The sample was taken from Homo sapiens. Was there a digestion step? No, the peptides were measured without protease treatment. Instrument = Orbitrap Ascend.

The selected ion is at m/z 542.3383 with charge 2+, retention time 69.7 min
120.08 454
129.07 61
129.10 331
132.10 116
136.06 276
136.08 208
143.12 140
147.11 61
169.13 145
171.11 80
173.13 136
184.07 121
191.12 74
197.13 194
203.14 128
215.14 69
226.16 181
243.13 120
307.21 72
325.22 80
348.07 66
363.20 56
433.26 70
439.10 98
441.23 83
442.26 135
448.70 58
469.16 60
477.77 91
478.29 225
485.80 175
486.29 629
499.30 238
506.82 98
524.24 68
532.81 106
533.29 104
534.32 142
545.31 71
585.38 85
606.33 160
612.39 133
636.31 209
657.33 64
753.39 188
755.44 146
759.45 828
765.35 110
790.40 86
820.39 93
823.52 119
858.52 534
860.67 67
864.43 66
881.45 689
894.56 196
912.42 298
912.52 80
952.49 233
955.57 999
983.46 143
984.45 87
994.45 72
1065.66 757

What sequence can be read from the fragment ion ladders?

In neutral form, the 2+ precursor at m/z 542.3383 has a mass of 1082.662 Da.

y series, reading in from the C-terminus, initial value water plus a proton (19.018):
y1 132.10: +113.08 = L/I
y? 499.30: +367.20 = a gap, not read here
y? 612.39: +113.09 = L/I
y? 759.45: +147.06 = F
y? 858.52: +99.07 = V
y? 955.57: +97.05 = P
Step from the last y ion to MH+: 128.10 = K

b-ion series, N-terminus onward, starting at 1.007 (a proton):
b2 226.16: +225.15 = a gap that may be K + P (this step gives no order)
b3 325.22: +99.06 = V
b5 585.38: +260.16 = a gap that may be F + L/I (this step gives no order)

The steps fix KPVFL[367.20]L, where a mass stands for residues that they leave open. Each L may be isoleucine.

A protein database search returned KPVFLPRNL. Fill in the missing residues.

367.20: PRN, 367.197 by calculation
Its calculated mass is 1082.660 Da, and the precursor gives 1082.662.

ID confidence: 99%
Peak annotations: 132.10 y1 | 499.30 y4 | 612.39 y5 | 759.45 y6 | 858.52 y7 | 955.57 y8 | 478.29 y8++ | 226.16 b2 | 325.22 b3 | 585.38 b5 | 307.21 b3-H2O | 120.08 imm F